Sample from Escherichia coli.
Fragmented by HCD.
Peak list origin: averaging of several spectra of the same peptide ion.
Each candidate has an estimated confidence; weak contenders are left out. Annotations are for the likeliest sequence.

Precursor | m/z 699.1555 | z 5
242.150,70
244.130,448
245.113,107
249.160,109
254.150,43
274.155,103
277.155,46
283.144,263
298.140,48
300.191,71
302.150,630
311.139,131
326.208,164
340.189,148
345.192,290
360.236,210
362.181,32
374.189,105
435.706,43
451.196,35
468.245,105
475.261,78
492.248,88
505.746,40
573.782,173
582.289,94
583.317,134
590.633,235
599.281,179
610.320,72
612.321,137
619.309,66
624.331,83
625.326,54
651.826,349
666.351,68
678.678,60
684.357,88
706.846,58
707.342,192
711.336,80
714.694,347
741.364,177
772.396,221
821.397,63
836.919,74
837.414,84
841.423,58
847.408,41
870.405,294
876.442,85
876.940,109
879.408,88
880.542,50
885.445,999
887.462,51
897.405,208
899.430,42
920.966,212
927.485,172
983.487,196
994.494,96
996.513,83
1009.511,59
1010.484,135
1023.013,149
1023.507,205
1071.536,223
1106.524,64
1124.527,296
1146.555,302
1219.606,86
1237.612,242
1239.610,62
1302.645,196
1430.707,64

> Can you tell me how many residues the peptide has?
The peptide is 31 residues long.

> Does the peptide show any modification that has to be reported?
Nope.

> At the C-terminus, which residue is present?
K, that is, lysine.

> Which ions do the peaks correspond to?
{"360.24": "y3", "475.26": "y4", "612.32": "y5", "741.36": "y6", "870.41": "y7", "435.71": "y7^2", "983.49": "y8", "492.25": "y8^2", "1146.56": "y9", "573.78": "y9^2", "1302.65": "y11", "651.83": "y11^2", "1430.71": "y12", "772.40": "y13^2", "836.92": "y14^2", "885.45": "y15^2", "590.63": "y15^3", "920.97": "y16^2", "994.49": "y17^2", "1023.01": "y18^2", "1071.54": "y19^2", "714.69": "y19^3", "311.14": "b2", "582.29": "b5", "711.34": "b6", "897.41": "b8", "1010.48": "b9", "1124.53": "b10", "1237.61": "b11", "362.18": "y6-18^2", "706.85": "y12-18^2", "707.34": "y12-17^2", "876.44": "y15-18^2", "876.94": "y15-17^2", "451.20": "b4-18", "1106.52": "b10-18", "1219.61": "b11-18", "283.14": "a2", "242.15": "internal-LQ", "249.16": "internal-YI-28", "277.16": "internal-YI", "298.14": "internal-APE", "302.15": "internal-PGF", "340.19": "internal-PEL", "468.25": "internal-PELQ", "599.28": "internal-PGFAPE", "624.33": "internal-PELQGV", "625.33": "internal-PELQGV iso1", "837.41": "y14^2 iso1", "1023.51": "y18^2 iso1"}

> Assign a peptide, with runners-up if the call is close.
YFSALEEGINLLPGFAPELQGVYIEEHDGRK
Probability: 0.99

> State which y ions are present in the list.
y3, y4, y5, y6, y7, y8, y9, y11, y12, y13, y14, y15, y16, y17, y18 and y19.

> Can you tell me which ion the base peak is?
m/z 885.445, ion y15^2, the last 15 residues (PELQGVYIEEHDGRK), charge 2+.